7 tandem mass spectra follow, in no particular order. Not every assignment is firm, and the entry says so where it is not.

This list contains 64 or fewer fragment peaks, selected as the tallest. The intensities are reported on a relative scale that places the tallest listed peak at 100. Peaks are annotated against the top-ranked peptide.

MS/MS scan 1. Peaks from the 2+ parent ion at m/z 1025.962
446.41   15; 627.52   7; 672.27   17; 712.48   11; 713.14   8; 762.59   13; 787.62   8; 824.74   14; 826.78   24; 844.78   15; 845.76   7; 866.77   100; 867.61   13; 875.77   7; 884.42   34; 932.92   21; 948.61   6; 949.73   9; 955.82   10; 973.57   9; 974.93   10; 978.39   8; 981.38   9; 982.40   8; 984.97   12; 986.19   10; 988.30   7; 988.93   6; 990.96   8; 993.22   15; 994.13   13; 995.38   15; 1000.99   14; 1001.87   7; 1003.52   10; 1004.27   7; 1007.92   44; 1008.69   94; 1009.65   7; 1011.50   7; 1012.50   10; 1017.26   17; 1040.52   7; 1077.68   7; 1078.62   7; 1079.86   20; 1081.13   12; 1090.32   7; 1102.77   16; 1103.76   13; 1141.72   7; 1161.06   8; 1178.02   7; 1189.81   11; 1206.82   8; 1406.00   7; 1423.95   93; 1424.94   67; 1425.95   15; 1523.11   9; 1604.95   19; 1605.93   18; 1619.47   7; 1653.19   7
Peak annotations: y4+ = 446.41; y7+ +PED = 787.62; y8+ +G = 844.78; y9+ +E = 973.57; y10+ +E = 1102.77; y13+ +PSH = 1423.95; y13++ = 712.48; y14+ +V = 1523.11; y17++ +PDE = 932.92; b5+ = 627.52; b8+ +PSH = 948.61; b9+ +E = 1077.68; b10+ +E = 1206.82; b14+ = 1604.95; y13-H2O+ = 1406.00; y15++ or y8-H2O+ = 826.78; y8+ iso1 = 845.76; y10+ iso1 = 1103.76; y13+ iso1 = 1424.94; b14+ iso1 = 1605.93
Likeliest peptide: WPDEVPSHEEGPEDGTIR via the M+1 peak (confidence 99%)
Calculated mass: 2048.9076 Da | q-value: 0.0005

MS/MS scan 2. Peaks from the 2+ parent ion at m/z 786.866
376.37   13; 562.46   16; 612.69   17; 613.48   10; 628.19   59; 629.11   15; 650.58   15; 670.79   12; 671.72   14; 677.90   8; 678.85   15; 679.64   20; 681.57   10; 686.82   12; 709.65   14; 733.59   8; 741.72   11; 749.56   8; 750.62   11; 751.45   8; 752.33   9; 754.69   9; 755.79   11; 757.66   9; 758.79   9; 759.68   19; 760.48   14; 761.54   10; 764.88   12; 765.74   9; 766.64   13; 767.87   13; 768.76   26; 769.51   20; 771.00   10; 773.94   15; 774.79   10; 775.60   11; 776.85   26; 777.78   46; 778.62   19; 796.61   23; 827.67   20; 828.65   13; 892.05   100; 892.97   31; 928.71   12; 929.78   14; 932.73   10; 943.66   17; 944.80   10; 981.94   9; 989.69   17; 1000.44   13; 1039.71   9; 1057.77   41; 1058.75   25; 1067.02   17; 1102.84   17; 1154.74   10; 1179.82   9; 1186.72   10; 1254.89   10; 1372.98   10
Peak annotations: y4+ = 376.37; y6+ +SV = 562.46; y7+ +F = 709.65; y8+ +S = 796.61; y9+ +F = 943.66; y10+ +N = 1057.77; y11+ +E = 1186.72; y13+ +DA = 1372.98; y10-H2O+ = 1039.71; y9+ iso1 = 944.80; y10+ iso1 = 1058.75
Likeliest peptide: SIDAENFSFSVN(+0.98)GGK (confidence 95%)
Calculated mass: 1571.7104 Da | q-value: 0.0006

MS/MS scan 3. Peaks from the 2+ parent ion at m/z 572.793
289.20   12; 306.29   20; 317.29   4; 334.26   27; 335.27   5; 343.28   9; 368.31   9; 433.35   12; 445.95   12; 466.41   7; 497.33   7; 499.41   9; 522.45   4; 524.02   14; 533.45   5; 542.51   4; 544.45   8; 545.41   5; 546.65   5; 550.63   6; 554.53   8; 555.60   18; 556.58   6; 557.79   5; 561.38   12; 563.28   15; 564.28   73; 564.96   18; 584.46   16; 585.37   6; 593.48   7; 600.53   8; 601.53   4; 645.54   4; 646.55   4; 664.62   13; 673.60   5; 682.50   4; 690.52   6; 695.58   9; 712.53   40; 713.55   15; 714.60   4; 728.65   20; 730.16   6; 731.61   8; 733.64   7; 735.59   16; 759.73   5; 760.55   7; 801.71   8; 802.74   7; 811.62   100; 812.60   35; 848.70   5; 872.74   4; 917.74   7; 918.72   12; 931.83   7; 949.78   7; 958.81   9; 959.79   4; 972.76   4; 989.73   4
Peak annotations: y3+ +IVH = 368.31; y4+ +E = 497.33; y5+ +S = 584.46; y6+ +Q = 712.53; y7+ +V = 811.62; b2+ +WF = 334.26; b3+ +V = 433.35; b4+ +Q = 561.38; b8+ = 989.73; b4-NH3+ = 544.45; b6-NH3+ = 760.55; a2+ = 306.29; a4+ = 533.45; p-H2O++ = 564.28; y5+ iso1 = 585.37; y6+ iso1 = 713.55; y7+ iso1 = 812.60
Likeliest peptide: WFVQSEIVH (confidence 99%)
Calculated mass: 1143.5713 Da | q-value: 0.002 | Specificity: one end was not made by the enzyme

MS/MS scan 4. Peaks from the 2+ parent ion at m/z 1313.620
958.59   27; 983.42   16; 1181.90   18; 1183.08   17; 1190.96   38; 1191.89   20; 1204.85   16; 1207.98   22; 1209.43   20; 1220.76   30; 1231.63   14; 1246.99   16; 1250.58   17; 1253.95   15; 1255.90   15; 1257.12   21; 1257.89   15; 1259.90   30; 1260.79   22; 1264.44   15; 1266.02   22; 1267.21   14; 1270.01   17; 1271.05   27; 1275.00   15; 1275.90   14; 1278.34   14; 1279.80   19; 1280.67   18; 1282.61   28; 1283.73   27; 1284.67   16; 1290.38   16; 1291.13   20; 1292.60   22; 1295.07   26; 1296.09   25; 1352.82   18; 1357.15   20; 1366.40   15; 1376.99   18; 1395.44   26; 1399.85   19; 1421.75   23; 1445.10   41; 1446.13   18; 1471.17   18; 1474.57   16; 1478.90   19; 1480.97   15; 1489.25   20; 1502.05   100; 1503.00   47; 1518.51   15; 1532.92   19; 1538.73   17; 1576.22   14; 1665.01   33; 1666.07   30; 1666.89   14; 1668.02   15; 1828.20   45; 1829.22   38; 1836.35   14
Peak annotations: none made
Likeliest peptide: not identified

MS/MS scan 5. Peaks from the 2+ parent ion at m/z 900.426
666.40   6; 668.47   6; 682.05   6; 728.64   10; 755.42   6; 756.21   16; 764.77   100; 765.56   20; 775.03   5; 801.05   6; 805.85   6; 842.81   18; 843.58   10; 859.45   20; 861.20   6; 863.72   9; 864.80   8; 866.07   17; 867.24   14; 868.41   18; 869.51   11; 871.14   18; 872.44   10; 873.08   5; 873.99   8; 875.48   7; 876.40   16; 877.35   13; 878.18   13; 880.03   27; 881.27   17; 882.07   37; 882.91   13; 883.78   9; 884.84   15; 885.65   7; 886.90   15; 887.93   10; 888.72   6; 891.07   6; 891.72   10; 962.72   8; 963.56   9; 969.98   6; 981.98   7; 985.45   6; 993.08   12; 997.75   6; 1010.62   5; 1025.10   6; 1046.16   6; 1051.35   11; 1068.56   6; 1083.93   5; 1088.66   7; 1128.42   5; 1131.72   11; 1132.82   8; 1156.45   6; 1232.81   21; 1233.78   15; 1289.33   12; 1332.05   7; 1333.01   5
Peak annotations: y6+ = 728.64; y10+ = 1131.72; y11+ +T = 1232.81; y14++ +PVV = 764.77; y16++ +GV = 842.81; b7+ = 668.47; p-H2O++ = 891.07; y10+ iso1 = 1132.82; y11+ iso1 = 1233.78
Likeliest peptide: DGVPVVTSNSDGNSHWK via the M+1 peak (confidence 99%)
Calculated mass: 1797.8282 Da | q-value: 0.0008

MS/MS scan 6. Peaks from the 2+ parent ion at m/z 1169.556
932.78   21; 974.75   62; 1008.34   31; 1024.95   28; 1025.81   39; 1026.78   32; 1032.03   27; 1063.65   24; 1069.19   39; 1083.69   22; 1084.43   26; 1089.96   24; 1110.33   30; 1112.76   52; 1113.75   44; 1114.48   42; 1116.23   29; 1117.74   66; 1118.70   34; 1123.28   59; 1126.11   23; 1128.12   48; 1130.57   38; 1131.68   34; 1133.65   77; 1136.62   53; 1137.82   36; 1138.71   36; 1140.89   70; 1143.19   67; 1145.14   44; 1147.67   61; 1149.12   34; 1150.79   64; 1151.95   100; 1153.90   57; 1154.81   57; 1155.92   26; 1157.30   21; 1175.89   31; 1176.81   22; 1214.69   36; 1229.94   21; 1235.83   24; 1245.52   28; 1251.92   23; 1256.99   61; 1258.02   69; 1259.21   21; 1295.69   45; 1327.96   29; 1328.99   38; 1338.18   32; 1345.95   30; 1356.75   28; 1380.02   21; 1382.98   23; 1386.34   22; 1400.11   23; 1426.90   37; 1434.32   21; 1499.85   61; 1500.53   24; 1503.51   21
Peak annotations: y11+ = 1025.81; y12+ +S = 1112.76; y14+ +GS = 1256.99; y15+ +A = 1327.96; y23++ = 1133.65; b11+ = 1138.71; b10-H2O+ = 1063.65; y11+ iso1 = 1026.78; y12+ iso1 = 1113.75
Likeliest peptide: ALEMEM(+15.99)DSSAGSSPATAAVLASPK via the M+1 peak (confidence 25%); else ALEM(+15.99)EMDSSAGSSPATAAVLASPK via the M+1 peak (confidence 20%)
Positional isomers that this scan does not fully resolve.

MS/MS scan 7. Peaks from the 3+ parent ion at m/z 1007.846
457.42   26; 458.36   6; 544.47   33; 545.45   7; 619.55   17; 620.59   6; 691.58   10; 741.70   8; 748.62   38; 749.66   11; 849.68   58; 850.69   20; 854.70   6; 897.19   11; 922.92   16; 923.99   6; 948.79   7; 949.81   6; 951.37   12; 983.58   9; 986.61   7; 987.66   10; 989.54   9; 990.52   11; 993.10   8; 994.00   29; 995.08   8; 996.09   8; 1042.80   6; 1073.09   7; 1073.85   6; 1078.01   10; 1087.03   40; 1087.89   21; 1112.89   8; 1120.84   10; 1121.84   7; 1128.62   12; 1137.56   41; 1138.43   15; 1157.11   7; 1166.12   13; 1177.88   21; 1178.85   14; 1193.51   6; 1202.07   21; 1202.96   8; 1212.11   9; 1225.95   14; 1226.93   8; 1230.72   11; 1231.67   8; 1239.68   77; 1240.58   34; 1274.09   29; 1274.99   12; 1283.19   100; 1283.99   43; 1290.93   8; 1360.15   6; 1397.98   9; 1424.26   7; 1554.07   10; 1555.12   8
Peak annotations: y4+ = 457.42; y5+ +S = 544.47; y6+ +F = 691.58; y7+ +G = 748.62; y8+ +T = 849.68; y9+ +V = 948.79; y11+ +DG = 1120.84; y12+ +G = 1177.88; y13+ +L = 1290.93; y24++ = 1202.07; b5+ = 619.55; b17++ = 922.92; b18++ +G = 951.37; b21++ +DGV = 1087.03; b22++ +T = 1137.56; b27++ = 1360.15; y10-H2O+ = 987.66; y4+ iso1 = 458.36; y5+ iso1 = 545.45; b5+ iso1 = 620.59; y7+ iso1 = 749.66; y8+ iso1 = 850.69; y11+ iso1 = 1121.84; y12+ iso1 = 1178.85
Likeliest peptide: KFPFVPGLEGMGVIEELGDGVTGFSPGQR via the M+1 peak (confidence 90%)
Calculated mass: 3019.5113 Da | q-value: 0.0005

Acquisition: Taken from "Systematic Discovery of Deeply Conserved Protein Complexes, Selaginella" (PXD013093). Derived from Selaginella moellendorffii. For digestion, trypsin was used. Instrument: Orbitrap Fusion Lumos. MS2 resolution: low (0.5 m/z tolerance).